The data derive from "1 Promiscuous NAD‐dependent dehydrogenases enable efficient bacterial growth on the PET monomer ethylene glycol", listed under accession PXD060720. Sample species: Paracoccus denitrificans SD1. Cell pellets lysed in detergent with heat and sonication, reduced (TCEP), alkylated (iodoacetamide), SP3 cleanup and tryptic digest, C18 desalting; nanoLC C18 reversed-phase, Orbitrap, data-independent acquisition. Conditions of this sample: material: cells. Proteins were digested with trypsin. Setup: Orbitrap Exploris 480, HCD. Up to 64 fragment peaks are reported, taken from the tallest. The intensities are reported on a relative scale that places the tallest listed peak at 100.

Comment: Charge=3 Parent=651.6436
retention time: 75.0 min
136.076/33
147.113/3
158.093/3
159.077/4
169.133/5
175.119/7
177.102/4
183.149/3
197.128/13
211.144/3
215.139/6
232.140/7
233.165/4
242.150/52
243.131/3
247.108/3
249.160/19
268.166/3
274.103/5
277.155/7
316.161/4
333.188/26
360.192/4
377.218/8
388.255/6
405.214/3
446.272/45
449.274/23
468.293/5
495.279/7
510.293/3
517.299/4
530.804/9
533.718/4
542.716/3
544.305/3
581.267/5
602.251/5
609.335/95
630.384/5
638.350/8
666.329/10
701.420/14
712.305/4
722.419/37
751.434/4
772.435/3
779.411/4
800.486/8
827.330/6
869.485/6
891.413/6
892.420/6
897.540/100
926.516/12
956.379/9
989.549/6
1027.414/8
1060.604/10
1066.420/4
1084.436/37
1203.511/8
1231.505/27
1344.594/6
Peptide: TGDLGHMDEAGFLYITGR, probability 0.99
Mods: none | Molecular formula: C85H129N23O28S | Monoisotopic mass: 1951.9098 Da | Precursor mass error: -0.4 ppm | Matched intensity: 57% | Backbone bonds with an ion: 14 of 17 | Source protein: AMP-dependent synthetase and ligase (Pden_4820, A1BBI7) | Position in protein: 406-423 | Species: Paracoccus denitrificans | Order taken from the database: T1-G2, L4-H6
Marked peaks: 136.08 is immonium Y; 158.09 is y1-NH3; 159.08 is b2; 175.12 is y1; 197.13 is int. IT-H2O; 215.14 is int. IT; 232.14 is y2; 249.16 is int. LY-CO; 274.10 is b3; 277.16 is int. LY; 316.16 is y3-NH3; 333.19 is y3; 446.27 is y4; 533.72 is b11-H2O++; 542.72 is b11++; 581.27 is b6; 609.34 is y5; 712.31 is b7; 722.42 is y6; 827.33 is b8; 869.49 is y7; 926.52 is y8; 956.38 is b9; 1027.41 is b10; 1066.42 is b11-H2O; 1084.44 is b11; 1203.51 is a12; 1231.51 is b12; 1344.59 is b13
Another precursor seems to contribute: GALYPVALEGALK (2+), giving 147.11 is y1; 242.15 is b3; 388.26 is y4; 405.21 is b4; 517.30 is y5; 630.38 is y6; 701.42 is y7; 800.49 is y8; 897.54 is y9; 1060.60 is y10